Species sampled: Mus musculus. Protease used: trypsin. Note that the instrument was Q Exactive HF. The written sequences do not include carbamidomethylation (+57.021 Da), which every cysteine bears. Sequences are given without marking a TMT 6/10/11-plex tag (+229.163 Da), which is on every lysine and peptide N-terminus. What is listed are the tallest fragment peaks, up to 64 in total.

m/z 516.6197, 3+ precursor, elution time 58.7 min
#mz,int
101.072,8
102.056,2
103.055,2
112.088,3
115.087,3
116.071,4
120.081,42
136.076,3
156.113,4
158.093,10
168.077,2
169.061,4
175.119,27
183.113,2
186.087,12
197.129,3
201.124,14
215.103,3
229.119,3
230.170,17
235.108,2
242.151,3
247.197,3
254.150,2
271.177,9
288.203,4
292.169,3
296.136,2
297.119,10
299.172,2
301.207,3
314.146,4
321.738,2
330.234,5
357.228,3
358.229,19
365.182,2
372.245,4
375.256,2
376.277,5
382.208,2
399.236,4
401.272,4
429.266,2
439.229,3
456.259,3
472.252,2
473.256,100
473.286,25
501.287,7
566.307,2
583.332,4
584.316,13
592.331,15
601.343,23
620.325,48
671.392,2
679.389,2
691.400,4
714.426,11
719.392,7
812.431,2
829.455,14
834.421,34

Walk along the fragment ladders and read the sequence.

The uncharged mass of the precursor at m/z 516.6197 (3+) is 1546.837 Da.

y series (read from the C-terminus; start 19.018, water plus a proton):
y1 175.119: +156.101 = R
y2 288.203: +113.084 = L/I
y4 473.286: +185.083 = a mass that would fit A + N, or G + Q
y5 601.343: +128.057 = Q
y6 714.426: +113.083 = L/I
y7 829.455: +115.029 = D
MH+ - last y ion: 718.39 = residues not identified by this step

Beginning at a proton (1.007), read the b ions from the N-terminus:
b1 358.229: +357.222 = Q with the terminal +229.16
b2 473.256: +115.027 = D
b3 620.325: +147.069 = F
b4 719.392: +99.067 = V
b5 834.421: +115.029 = D

Putting the steps together: QDFVDLQ<gap 185.083>LR. This is not a full sequence. L stands for leucine or isoleucine, which have the same mass.

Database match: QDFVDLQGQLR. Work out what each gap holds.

185.083 Da is GQ, whose residues add up to 185.080.
The peptide's calculated mass is 1546.831 Da.

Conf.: firm, 99%
Matched peaks: 101.072 [Imm-Q], 112.088 [Imm-R-NH3], 120.081 [Imm-F], 158.093 [y1-NH3+], 175.119 [y1+], 186.087 [int(QG)], 201.124 [int(DL-CO)], 215.103 [int(VD)], 229.119 [int(DL)], 230.170 [whole tag], 242.151 [int(LQ)], 271.177 [y2-NH3+], 288.203 [y2+], 299.172 [int(LQG)], 314.146 [int(QGQ)], 330.234 [a1+], 358.229 [b1+], 399.236 [y3-NH3+], 456.259 [y4-NH3+], 473.256 [b2+], 473.286 [y4+], 584.316 [y5-NH3+], 592.331 [a3+], 601.343 [y5+], 620.325 [b3+], 691.400 [a4+], 714.426 [y6+], 719.392 [b4+], 812.431 [y7-NH3+], 829.455 [y7+], 834.421 [b5+]